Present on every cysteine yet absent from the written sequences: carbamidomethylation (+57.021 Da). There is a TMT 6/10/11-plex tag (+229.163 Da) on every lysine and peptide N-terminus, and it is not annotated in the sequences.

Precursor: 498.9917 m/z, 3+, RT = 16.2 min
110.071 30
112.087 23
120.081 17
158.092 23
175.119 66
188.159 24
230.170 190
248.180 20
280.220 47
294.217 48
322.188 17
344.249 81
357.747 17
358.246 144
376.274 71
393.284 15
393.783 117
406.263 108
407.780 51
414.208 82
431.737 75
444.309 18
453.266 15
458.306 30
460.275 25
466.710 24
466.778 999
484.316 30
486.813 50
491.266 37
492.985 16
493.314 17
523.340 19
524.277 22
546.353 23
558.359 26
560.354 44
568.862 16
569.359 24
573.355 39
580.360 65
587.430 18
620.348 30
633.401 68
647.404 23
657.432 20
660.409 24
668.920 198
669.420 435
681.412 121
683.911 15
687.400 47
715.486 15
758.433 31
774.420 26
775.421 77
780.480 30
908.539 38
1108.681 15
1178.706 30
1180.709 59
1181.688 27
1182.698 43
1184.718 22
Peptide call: KQVTGFK
P(correct): 99%
Formula: C61[13C]12H122N13[15N]3O16 | Calculated monoisotopic mass: 1493.9538 Da | Backbone bonds with an ion: 6 of 6 | From protein: Sorting nexin (SNX18, E1C4N7) | Residues whose order the peaks leave open: none
Peaks accounted for:
110.071 30 ?
112.087 23 ?
120.081 17 immonium F
158.092 23 ?
175.119 66 ?
188.159 24 ?
230.170 190 whole tag
248.180 20 ?
280.220 47 ?
294.217 48 b1 2+
322.188 17 ?
344.249 81 ?
357.747 17 ?
358.246 144 b2 2+
376.274 71 y1
393.284 15 ?
393.783 117 ?
406.263 108 ?
407.780 51 b3 2+
414.208 82 ?
431.737 75 ?
444.309 18 ?
453.266 15 ?
458.306 30 b4 2+
460.275 25 ?
466.710 24 ?
466.778 999 ?
484.316 30 ?
486.813 50 b5 2+
491.266 37 ?
492.985 16 precursor-H2O 3+
493.314 17 precursor-NH3 3+
523.340 19 y2
524.277 22 ?
546.353 23 ?
558.359 26 ?
560.354 44 b6 2+
568.862 16 ?
569.359 24 ?
573.355 39 ?
580.360 65 y3
587.430 18 b1
620.348 30 ?
633.401 68 ?
647.404 23 ?
657.432 20 ?
660.409 24 ?
668.920 198 ?
669.420 435 ?
681.412 121 y4
683.911 15 ?
687.400 47 ?
715.486 15 b2
758.433 31 ?
774.420 26 ?
775.421 77 ?
780.480 30 y5
908.539 38 y6
1108.681 15 ?
1178.706 30 ?
1180.709 59 ?
1181.688 27 ?
1182.698 43 ?
1184.718 22 ?

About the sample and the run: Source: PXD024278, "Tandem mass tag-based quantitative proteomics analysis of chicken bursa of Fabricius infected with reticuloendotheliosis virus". The sample originates from Gallus gallus. Sample details: strain: specific-pathogen-free chicken; material: bursa of Fabricius; fraction: 8. The enzyme used for digestion was trypsin. Peptides were fragmented with HCD and the spectra were recorded on Q Exactive Plus.